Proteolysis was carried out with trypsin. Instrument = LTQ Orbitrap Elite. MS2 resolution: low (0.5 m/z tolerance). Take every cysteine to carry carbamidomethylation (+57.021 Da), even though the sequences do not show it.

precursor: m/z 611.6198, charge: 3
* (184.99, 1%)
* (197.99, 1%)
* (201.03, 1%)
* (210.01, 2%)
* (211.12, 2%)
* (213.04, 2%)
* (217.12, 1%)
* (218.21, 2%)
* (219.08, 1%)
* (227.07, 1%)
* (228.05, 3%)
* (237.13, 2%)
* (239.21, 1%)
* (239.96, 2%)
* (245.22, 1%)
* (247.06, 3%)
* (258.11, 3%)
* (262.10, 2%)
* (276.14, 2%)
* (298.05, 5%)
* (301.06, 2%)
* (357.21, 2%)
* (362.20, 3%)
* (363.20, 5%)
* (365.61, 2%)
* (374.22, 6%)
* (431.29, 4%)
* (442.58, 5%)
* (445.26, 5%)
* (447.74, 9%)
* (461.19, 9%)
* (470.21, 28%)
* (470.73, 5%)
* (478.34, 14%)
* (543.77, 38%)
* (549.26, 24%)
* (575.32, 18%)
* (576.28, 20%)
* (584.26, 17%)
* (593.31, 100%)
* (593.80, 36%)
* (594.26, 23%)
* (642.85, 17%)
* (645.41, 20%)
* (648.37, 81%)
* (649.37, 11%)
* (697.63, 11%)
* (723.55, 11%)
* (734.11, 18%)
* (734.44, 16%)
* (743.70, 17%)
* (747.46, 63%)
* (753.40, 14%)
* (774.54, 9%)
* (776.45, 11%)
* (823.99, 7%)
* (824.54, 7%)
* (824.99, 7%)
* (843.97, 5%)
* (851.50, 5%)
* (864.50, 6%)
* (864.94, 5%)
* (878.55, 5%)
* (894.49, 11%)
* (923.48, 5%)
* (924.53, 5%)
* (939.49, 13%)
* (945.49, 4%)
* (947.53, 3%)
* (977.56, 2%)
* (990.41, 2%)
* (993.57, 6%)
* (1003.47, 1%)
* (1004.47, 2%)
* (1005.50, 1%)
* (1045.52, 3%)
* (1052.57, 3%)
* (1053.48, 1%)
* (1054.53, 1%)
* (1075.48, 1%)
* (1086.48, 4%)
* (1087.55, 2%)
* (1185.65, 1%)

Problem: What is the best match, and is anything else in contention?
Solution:
#1 SHEVQGDWFVVDATDK (98%)

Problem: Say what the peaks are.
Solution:
mz,ion
262.10,y2
363.20,y3
549.26,y5
648.37,y6
747.46,y7
374.22,y7 2+
894.49,y8
447.74,y8 2+
753.40,b7
939.49,b8
470.21,b8 2+
1086.48,b9
543.77,b9 2+
593.31,b10 2+
642.85,b11 2+
843.97,b15 2+
864.50,y15-H2O 2+
461.19,b8-H2O 2+
584.26,b10-H2O 2+
649.37,y6 isotope
1087.55,b9 isotope

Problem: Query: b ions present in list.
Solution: b7, b8, b9, b10, b11 and b15.